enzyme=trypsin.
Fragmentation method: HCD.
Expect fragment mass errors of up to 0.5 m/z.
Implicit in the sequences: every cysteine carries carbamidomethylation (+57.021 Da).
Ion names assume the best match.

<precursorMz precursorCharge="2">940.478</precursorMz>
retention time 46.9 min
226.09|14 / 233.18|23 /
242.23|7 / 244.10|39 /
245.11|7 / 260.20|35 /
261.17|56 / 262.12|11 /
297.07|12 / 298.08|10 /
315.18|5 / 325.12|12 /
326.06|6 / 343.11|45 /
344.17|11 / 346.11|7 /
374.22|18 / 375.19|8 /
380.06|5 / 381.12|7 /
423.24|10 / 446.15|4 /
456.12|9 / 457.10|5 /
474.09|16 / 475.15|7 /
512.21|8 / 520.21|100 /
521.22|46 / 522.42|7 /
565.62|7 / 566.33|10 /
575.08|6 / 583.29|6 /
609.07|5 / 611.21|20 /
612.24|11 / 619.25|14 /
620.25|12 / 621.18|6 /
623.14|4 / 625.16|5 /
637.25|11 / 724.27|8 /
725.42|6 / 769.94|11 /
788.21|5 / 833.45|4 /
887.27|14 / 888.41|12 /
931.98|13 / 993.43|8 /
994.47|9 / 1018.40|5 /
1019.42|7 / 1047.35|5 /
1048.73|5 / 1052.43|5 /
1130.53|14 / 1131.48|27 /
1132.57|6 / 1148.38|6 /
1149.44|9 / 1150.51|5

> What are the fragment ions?
226.09 is b2-H2O; 242.23 is y2-H2O; 244.10 is b2; 260.20 is y2; 315.18 is a3; 325.12 is b3-H2O; 343.11 is b3; 423.24 is y3; 446.15 is a4; 456.12 is b4-H2O; 474.09 is b4; 475.15 is b4 M+1; 520.21 is y4; 521.22 is y4 M+1; 609.07 is a5; 619.25 is y5 or b5-H2O; 637.25 is b5; 833.45 is y7; 887.27 is b7; 993.43 is y8; 1019.42 is a8; 1047.35 is b8; 1130.53 is y9; 1131.48 is b9-NH3; 1132.57 is b9-NH3 M+1; 1148.38 is b9

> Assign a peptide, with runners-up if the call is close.
  ENVMYIHCTLVPYIK: near certain, 99%

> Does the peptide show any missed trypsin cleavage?
No.

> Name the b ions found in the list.
b2, b3, b4, b5, b7, b8 and b9.

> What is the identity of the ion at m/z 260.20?
The m/z 260.20 peak is y2, meaning the last 2 residues (IK), charge 1+.

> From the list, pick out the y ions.
y2, y3, y4, y7, y8 and y9.